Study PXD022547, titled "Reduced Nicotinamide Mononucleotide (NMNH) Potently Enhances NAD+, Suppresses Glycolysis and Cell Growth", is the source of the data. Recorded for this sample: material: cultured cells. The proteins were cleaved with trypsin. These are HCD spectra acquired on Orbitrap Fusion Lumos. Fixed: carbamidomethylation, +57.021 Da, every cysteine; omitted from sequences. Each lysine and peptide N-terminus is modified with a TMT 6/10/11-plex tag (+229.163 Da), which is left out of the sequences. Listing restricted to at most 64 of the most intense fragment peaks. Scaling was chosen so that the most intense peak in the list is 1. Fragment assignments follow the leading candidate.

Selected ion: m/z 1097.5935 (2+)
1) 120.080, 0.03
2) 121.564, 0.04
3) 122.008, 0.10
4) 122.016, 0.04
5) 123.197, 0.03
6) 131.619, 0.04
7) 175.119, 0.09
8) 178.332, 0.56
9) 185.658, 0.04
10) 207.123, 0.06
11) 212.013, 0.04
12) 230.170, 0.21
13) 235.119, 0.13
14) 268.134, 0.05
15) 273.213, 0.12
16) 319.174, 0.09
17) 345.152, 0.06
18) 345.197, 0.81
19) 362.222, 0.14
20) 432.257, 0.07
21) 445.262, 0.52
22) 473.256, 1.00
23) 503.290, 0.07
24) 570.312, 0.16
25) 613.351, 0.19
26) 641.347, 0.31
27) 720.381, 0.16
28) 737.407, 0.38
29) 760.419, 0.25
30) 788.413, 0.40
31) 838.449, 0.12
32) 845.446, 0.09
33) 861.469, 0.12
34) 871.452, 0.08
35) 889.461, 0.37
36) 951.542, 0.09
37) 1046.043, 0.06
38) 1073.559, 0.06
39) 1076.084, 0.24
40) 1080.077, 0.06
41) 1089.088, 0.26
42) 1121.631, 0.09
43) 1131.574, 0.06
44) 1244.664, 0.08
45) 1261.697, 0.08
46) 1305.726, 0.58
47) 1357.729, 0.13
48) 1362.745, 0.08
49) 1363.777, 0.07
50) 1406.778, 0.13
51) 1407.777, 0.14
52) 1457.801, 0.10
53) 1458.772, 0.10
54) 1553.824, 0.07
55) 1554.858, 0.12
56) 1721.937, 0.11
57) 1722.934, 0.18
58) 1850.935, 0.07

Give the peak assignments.
y1 +R: 175.119
y3 +GS: 319.174
y4 +L: 432.257
y5 +A: 503.290
y7 +PH: 737.407
y8 +T: 838.449
y9 +L: 951.542
y11 +GI: 1121.631
y13 +PS: 1305.726
y14 +T: 1406.778
y15 +F: 1553.824
y17 +PA: 1721.937
y17^2+: 861.469
b1 +D: 345.197
b2 +Q: 473.256
b3 +P: 570.312
b4 +A: 641.347
b5 +F: 788.413
b6 +T: 889.461
b8 +PS: 1073.559
b12: 1457.801
b13 +P: 1554.858
y7-17: 720.381
b6-18: 871.452
a2: 445.262
a4: 613.351
a5: 760.419
p-17^2+: 1089.088
int(PH-28): 207.123
int(PH): 235.119
Imm-F: 120.080
tag ion: 230.170
y14 M+1: 1407.777
y17 M+1: 1722.934

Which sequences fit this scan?
DQPAFTPSGILTPHALGSR
How sure: very high

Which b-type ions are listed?
b1, b2, b3, b4, b5, b6, b8, b12 and b13.

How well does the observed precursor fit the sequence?
The expected m/z is 1097.5945, making the error -0.9 ppm.

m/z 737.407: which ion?
Assignment for m/z 737.407: y7, i.e. the last 7 residues (PHALGSR), charge 1+.

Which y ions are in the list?
y1, y3, y4, y5, y7, y8, y9, y11, y13, y14, y15 and y17.